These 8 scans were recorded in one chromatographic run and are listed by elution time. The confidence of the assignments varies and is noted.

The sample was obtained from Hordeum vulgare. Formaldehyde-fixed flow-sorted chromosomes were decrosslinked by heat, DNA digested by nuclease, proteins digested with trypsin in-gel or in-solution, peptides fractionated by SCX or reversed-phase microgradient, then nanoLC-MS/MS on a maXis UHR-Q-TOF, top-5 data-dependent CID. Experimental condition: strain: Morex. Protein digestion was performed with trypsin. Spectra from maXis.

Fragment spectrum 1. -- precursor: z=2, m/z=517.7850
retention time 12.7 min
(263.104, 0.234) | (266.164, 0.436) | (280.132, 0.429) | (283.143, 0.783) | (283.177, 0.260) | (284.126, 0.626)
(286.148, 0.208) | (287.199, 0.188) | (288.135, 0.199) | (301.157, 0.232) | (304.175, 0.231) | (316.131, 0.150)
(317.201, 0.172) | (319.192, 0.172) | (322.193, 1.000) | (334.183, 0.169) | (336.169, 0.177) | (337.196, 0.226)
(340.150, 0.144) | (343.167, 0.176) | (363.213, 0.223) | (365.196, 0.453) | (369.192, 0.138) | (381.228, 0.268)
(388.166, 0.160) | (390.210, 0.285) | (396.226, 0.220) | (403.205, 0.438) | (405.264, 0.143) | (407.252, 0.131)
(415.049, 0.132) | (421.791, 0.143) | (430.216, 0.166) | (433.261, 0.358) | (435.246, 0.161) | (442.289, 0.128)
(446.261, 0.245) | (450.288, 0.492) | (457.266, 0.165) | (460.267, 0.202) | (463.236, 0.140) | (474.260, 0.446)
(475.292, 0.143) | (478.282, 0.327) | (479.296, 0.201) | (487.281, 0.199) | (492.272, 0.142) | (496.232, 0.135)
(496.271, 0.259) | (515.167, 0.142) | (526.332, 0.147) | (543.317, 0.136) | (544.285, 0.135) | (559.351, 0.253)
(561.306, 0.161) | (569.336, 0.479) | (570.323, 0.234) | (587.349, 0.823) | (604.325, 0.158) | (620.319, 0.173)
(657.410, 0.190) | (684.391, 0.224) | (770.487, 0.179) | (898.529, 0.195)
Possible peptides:
  HKAHLPANF, firm, 99%
Modifications: none | Elemental formula: C48H71N15O11 | Calculated monoisotopic mass: 1033.5457 Da | Explained intensity: 37%
Peaks accounted for: 587.349 -> b5, 283.143 -> int(PAN), 450.288 -> int(KAHL), 569.336 -> b5-H2O, 474.260 -> b4, 266.164 -> b2, 280.132 -> y2, 559.351 -> a5, 263.104 -> y2-NH3, 570.323 -> b5-NH3, 337.196 -> b3, 684.391 -> b6, 396.226 -> int(LPAN), 319.192 -> b3-H2O, 334.183 -> b6-NH3²⁺, 435.246 -> b8²⁺, 561.306 -> y5, 544.285 -> y5-NH3

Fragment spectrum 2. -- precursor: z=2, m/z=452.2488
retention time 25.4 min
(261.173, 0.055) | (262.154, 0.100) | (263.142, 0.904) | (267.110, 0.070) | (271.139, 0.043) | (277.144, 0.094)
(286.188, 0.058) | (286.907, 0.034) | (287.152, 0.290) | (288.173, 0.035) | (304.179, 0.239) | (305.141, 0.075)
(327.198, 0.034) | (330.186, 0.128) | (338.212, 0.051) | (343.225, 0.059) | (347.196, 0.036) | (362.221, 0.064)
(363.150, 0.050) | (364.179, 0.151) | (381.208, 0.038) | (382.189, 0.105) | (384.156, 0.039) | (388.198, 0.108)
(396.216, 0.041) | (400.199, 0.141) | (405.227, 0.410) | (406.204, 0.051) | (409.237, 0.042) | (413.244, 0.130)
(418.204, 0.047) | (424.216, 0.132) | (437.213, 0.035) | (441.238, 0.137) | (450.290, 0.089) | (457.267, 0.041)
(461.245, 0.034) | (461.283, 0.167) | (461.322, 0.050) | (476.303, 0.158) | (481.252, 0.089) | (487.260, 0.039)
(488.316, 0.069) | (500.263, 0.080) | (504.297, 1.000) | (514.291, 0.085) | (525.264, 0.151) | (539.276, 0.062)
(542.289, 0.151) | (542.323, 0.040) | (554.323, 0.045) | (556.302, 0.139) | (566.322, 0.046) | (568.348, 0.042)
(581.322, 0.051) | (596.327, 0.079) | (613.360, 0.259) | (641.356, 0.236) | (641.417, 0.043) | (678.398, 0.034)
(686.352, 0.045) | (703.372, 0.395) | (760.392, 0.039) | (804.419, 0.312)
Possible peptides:
  VTFRHPF, firm, 99%
Modifications: none | Elemental formula: C44H62N12O9 | Calculated monoisotopic mass: 902.4763 Da | Explained intensity: 60% | Protein match: Predicted protein (F2CT73) | Protein positions: 61-67
Peaks accounted for: 504.297 -> b4, 263.142 -> y2, 405.227 -> int(TFR), 703.372 -> y5, 804.419 -> y6, 613.360 -> a5, 304.179 -> int(FR), 641.356 -> b5, 476.303 -> a4, 542.289 -> int(TFRH), 400.199 -> y3, 556.302 -> y4, 441.238 -> int(FRH), 330.186 -> b3-H2O, 382.189 -> y3-H2O, 539.276 -> y4-NH3, 686.352 -> y5-NH3

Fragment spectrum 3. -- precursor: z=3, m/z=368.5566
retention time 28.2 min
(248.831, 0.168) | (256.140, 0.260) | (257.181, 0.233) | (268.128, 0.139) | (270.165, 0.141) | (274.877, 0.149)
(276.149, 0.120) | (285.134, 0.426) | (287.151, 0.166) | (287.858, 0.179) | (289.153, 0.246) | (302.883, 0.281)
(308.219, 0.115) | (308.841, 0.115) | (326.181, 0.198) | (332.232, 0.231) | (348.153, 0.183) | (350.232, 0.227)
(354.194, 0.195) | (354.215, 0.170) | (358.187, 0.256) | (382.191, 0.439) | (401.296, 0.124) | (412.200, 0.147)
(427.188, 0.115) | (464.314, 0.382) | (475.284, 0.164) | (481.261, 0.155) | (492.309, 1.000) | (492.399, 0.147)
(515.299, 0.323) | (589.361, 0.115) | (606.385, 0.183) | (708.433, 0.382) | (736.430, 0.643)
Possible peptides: no reliable match

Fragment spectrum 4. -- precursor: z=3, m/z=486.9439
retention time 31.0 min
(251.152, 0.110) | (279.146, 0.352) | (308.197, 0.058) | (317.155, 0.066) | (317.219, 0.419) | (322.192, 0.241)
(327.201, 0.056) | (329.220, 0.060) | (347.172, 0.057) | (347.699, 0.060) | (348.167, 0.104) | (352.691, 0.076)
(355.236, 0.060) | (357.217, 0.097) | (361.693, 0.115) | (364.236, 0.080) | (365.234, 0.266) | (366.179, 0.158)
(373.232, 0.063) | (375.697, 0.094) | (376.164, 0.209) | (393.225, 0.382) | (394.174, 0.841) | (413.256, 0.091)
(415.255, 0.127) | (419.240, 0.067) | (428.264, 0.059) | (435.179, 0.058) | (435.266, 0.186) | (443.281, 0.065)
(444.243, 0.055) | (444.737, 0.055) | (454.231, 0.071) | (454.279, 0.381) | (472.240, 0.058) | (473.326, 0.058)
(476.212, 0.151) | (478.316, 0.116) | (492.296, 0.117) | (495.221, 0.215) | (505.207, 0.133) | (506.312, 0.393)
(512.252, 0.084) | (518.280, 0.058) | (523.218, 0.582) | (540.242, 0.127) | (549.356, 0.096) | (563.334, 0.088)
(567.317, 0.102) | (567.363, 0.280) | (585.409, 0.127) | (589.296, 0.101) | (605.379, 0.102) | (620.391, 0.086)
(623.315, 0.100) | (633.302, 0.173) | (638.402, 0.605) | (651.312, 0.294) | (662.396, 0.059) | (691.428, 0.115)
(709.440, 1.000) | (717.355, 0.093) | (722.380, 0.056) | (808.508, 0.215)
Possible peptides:
  (+27.99)-HLDEKVAALHLGK, good, 85%
  anything else, speculative, 15%
Modifications: formylation on the N-terminus | Elemental formula: C65H107N19O19 | Calculated monoisotopic mass: 1457.7991 Da | Explained intensity: 63%
Peaks accounted for: 709.440 -> y7, 394.174 -> b3, 638.402 -> y6, 523.218 -> b4, 317.219 -> y3, 393.225 -> int(AALH), 454.279 -> y4, 279.146 -> b2, 651.312 -> b5, 567.363 -> y5, 495.221 -> a4, 808.508 -> y8, 376.164 -> b3-H2O, 633.302 -> b5-H2O, 366.179 -> a3, 505.207 -> b4-H2O, 251.152 -> a2, 623.315 -> a5, 357.217 -> int(EKV), 375.697 -> b6²⁺, 364.236 -> int(LHL), 317.155 -> b5-H2O²⁺, 355.236 -> int(VAAL), 472.240 -> int(DEKV)

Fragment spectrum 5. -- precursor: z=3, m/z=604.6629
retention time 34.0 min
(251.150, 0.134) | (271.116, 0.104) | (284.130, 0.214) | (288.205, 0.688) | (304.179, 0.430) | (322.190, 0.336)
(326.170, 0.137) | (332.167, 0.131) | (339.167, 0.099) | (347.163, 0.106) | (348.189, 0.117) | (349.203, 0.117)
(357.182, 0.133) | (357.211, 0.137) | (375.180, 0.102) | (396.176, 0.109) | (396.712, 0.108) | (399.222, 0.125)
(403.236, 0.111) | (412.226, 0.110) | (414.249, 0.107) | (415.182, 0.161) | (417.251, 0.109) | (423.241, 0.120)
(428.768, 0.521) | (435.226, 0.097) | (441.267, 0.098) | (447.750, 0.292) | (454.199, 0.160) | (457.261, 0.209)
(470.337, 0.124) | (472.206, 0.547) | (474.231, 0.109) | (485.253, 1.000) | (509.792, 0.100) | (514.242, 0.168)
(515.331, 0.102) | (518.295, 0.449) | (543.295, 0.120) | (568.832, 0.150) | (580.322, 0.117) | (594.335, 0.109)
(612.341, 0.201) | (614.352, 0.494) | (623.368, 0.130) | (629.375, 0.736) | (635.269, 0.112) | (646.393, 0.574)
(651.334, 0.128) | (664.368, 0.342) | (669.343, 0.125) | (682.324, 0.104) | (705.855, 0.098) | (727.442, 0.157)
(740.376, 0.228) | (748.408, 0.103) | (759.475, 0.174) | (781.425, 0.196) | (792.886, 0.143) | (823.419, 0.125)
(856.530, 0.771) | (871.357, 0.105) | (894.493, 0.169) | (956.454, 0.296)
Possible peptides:
  HIAYPSATDPLKTELR, firm, 99%
Modifications: none | Elemental formula: C81H130N22O25 | Calculated monoisotopic mass: 1810.9577 Da | Explained intensity: 54% | Protein match: Phosphatase PP2A regulatory subunit A/Splicing factor 3B subunit 1-like HEAT repeat domain-containing protein (LOC123398603, A0A8I7BEB2) | Protein positions: 150-165
Peaks accounted for: 485.253 -> b4, 856.530 -> y7, 288.205 -> y2, 646.393 -> y5, 472.206 -> int(PSATD), 428.768 -> y7²⁺, 518.295 -> y4, 304.179 -> b3-H2O, 664.368 -> y12²⁺, 322.190 -> b3, 956.454 -> b9, 740.376 -> b7, 457.261 -> a4, 781.425 -> y14²⁺, 759.475 -> y6, 326.170 -> b6-H2O²⁺, 251.150 -> b2, 651.334 -> b6-H2O, 823.419 -> b8-H2O, 669.343 -> b6, 417.251 -> y3

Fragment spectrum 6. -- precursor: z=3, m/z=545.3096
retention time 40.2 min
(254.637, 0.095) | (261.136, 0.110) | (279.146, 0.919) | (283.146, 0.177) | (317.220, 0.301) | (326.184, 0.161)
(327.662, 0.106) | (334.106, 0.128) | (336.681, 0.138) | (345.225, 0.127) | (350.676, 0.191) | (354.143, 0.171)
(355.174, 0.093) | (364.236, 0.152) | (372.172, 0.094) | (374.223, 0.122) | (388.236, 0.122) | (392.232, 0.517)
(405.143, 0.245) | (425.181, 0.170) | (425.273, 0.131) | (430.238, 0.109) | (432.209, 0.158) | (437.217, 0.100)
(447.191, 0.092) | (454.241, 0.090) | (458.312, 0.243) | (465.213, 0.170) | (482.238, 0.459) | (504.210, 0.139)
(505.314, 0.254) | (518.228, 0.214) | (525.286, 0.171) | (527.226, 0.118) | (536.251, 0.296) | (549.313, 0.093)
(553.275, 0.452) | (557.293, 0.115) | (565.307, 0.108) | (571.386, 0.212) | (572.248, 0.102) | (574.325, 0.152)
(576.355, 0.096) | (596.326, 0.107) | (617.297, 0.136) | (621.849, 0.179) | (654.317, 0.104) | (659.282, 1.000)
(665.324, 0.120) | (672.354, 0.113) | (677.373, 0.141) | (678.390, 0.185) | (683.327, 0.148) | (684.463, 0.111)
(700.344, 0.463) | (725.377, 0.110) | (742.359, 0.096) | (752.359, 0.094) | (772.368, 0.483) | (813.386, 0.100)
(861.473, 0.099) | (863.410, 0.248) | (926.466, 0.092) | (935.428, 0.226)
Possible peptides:
  (+27.99)-HLLLAVRNDQELGK, speculative, 30%
  anything else, fair, 70%
Peaks accounted for: 279.146 -> b2, 392.232 -> b3, 317.220 -> y3, 505.314 -> b4, 678.390 -> y12²⁺, 621.849 -> y11²⁺, 364.236 -> a3, 574.325 -> y5, 374.223 -> b3-H2O, 557.293 -> y5-NH3, 261.136 -> b2-H2O, 565.307 -> y10²⁺, 576.355 -> b5

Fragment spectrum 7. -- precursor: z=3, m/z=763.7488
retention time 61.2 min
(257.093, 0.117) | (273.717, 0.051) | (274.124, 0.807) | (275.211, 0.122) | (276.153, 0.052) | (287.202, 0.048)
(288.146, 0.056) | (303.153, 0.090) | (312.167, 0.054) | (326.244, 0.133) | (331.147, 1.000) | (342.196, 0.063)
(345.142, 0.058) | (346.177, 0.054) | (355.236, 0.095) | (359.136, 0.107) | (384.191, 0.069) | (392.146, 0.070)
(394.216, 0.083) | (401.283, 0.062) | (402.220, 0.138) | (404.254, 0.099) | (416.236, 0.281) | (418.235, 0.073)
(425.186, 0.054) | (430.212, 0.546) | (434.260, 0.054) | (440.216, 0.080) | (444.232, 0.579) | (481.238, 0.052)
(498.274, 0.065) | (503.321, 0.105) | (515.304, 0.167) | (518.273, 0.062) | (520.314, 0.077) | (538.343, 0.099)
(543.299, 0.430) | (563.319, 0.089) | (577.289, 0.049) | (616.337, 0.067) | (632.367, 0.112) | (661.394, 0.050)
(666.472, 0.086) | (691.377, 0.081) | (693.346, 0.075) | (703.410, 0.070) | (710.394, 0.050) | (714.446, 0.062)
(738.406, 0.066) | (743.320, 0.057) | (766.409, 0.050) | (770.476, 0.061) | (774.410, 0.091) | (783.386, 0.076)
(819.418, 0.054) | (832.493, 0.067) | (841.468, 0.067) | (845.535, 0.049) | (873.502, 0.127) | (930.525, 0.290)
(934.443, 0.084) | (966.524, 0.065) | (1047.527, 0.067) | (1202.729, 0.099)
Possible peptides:
  IC(+57.02)GLVFEDLLAQGGLAEVEKK, firm, 99%
Modifications: carbamidomethylation on C2 | Elemental formula: C102H169N25O32S | Calculated monoisotopic mass: 2288.2086 Da | Explained intensity: 61% | Protein match: Phosphoserine aminotransferase (LOC123449487, A0A8I6Y9K9) | Protein positions: 307-327
Peaks accounted for: 331.147 -> b3, 274.124 -> b2, 444.232 -> b4, 430.212 -> int(C(+57.02)GLV), 543.299 -> b5, 930.525 -> y9, 416.236 -> a4, 515.304 -> a5, 873.502 -> y8, 275.211 -> y2, 632.367 -> y5, 503.321 -> y4, 404.254 -> y3, 303.153 -> a3, 934.443 -> b8, 392.146 -> int(FED), 703.410 -> y6, 1047.527 -> b9, 819.418 -> b7

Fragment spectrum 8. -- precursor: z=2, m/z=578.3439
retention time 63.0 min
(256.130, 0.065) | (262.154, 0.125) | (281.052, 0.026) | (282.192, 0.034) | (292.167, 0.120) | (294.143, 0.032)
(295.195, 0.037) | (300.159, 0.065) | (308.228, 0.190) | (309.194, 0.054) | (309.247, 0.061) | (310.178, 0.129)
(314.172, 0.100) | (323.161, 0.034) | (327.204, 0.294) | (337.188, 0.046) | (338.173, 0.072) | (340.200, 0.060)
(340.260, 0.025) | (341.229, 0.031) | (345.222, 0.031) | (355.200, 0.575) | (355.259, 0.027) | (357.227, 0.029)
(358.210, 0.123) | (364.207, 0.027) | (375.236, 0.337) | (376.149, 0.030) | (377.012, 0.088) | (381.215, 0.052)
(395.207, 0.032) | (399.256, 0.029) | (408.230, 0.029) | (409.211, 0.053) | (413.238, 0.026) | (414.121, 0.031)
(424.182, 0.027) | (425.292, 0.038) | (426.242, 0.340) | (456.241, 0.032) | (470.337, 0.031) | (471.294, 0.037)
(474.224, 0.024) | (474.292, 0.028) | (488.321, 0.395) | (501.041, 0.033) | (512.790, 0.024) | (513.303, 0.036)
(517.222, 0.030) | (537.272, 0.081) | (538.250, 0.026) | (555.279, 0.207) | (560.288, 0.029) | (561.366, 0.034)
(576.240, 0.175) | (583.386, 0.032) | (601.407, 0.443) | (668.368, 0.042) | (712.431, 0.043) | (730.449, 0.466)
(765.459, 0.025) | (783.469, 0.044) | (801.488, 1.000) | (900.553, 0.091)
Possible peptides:
  (+27.99)-INVAELLLSR, good, 85%
  anything else, speculative, 15%
Modifications: formylation on the N-terminus | Elemental formula: C51H90N14O16 | Calculated monoisotopic mass: 1154.6659 Da | Explained intensity: 74% | Protein match: Ribonuclease (LOC123447219, A0A8I7B6P8) | Protein positions: 511-520
Peaks accounted for: 801.488 -> y7, 355.200 -> b3, 730.449 -> y6, 601.407 -> y5, 488.321 -> y4, 426.242 -> b4, 375.236 -> y3, 327.204 -> a3, 555.279 -> b5, 262.154 -> y2, 358.210 -> y3-NH3, 314.172 -> int(AEL), 900.553 -> y8, 537.272 -> b5-H2O, 338.173 -> b3-NH3, 300.159 -> int(VAE), 256.130 -> b2, 409.211 -> b4-NH3, 337.188 -> b3-H2O, 783.469 -> y7-H2O, 712.431 -> y6-H2O, 668.368 -> b6, 471.294 -> y4-NH3, 408.230 -> b4-H2O, 357.227 -> y3-H2O, 538.250 -> b5-NH3, 340.260 -> int(LLL)